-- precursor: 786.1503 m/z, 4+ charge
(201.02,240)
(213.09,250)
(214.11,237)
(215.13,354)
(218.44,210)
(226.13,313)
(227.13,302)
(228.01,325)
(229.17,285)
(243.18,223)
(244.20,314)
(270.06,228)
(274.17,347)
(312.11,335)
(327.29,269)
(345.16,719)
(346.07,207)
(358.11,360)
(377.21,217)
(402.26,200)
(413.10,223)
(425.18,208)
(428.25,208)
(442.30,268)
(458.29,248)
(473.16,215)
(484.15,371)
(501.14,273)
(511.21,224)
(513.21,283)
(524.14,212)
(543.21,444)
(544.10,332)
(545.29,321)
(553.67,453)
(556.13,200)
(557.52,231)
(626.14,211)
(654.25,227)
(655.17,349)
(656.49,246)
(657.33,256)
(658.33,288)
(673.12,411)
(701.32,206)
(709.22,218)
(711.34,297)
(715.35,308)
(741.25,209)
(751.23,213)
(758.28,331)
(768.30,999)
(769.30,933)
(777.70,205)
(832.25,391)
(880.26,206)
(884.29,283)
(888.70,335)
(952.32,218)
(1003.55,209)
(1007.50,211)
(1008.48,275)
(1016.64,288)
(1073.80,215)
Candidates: {"QLTSVQGGLLIQDLDMHGFDDAEISIPTK": "90%"}
From protein: Bifunctional purine biosynthesis protein PurH (purH, P12048)
Protein positions: 364-392
Species: Bacillus subtilis
Fragment ions:
y3	345.16
b4-NH3	413.10
y4	458.29
b5-H2O	511.21
b6	657.33
y6	658.33
y13 2+	715.35
b9	884.29
y17 2+	952.32
y18 2+	1016.64

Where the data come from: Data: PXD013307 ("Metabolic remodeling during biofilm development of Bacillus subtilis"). The sample was taken from Bacillus subtilis subsp. subtilis NCIB 3610 = ATCC 6051 = DSM 10. Enzyme: trypsin. Dissociation method: HCD. Fragments were measured at unit resolution, so match them within 0.5 m/z.